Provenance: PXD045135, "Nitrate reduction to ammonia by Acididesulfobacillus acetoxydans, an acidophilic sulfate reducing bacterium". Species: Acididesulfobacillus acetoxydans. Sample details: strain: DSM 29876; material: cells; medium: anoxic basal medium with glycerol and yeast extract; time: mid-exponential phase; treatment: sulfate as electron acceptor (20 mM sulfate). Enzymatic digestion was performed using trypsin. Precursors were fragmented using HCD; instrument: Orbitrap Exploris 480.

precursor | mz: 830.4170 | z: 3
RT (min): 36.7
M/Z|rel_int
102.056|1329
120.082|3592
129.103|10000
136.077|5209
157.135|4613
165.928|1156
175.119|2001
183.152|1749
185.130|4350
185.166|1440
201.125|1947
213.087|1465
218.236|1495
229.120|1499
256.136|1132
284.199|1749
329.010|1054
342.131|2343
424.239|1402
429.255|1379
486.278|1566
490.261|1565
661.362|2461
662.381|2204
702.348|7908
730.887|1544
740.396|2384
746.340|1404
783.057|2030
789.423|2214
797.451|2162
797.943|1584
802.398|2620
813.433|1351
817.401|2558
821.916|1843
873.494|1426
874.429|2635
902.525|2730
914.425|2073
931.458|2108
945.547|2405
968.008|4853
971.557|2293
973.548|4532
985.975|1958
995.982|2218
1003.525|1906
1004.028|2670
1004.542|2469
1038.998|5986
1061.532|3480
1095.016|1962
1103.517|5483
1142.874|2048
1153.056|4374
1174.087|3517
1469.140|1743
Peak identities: y1 +R = 175.119, y4 +ISD = 490.261, y6 +PD = 702.348, y8 +PD = 914.425, y14²⁺ = 817.401, y15²⁺ +N = 874.429, y18²⁺ +SEL = 1038.998, y19²⁺ +E = 1103.517, y20²⁺ +V = 1153.056, b2 +AL = 185.130, b3 +V = 284.199, y19-NH3²⁺ = 1095.016, a2 = 157.135, imm(E) = 102.056, imm(F) = 120.082
Leading candidate: ALVESELNVAMRDFPDPDISDR (highly likely, 90%)
Precursor mass error: +15.6 ppm
Matched intensity: 34%
Backbone bonds with an ion: 9 of 21
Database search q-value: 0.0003
Protein's organism: Acididesulfobacillus acetoxydans